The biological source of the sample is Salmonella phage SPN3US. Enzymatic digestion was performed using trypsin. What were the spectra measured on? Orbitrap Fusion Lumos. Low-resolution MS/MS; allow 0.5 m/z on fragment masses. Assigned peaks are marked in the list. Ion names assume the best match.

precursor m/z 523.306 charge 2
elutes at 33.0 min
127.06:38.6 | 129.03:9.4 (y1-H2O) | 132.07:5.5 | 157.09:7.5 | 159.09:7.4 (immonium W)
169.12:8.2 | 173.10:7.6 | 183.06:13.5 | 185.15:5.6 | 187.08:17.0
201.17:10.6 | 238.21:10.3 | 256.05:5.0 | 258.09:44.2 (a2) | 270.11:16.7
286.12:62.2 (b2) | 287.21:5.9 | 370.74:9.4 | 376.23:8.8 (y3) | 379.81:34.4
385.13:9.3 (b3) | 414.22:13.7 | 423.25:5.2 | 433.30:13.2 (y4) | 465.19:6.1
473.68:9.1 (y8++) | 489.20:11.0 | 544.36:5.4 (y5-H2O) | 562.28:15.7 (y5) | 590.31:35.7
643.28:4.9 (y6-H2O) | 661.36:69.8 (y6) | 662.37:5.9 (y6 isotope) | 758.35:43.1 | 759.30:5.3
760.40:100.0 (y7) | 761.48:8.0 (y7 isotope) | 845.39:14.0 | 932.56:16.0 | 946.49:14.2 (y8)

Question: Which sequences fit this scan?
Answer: VWVVEGTKK (prob. 99%)